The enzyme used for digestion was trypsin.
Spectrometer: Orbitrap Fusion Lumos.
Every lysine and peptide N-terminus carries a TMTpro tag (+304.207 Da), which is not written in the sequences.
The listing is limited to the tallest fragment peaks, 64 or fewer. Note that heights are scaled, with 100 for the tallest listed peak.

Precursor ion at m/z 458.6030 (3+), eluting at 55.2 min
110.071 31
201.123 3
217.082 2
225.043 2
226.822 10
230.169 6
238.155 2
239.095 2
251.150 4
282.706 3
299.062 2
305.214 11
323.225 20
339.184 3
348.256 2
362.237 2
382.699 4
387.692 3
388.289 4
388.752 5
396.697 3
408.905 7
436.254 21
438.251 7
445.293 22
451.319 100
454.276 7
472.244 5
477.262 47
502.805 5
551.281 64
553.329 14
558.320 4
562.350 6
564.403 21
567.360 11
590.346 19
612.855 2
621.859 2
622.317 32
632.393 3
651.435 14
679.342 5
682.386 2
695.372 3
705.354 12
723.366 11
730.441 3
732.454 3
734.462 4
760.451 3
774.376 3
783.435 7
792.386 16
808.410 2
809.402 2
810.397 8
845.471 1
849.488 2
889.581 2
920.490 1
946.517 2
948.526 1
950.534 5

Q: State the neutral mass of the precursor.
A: Take the m/z, subtract 1.00728, multiply what remains by 3, and you get 1372.787 Da.

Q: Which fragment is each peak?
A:
451.319 y1
551.281 b2
622.317 b3
436.254 b1
564.403 y2
792.386 b5-H2O
651.435 y3
705.354 b4-H2O
305.214 tag ion
723.366 b4
810.397 b5
282.706 y2++
695.372 a4
201.123 SL internal

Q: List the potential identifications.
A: MDATSLK
Est. probability: 0.99

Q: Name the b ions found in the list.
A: b1, b2, b3, b4 and b5.

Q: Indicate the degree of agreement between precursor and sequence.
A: The error is -0.7 ppm, given a calculated m/z of 458.6033.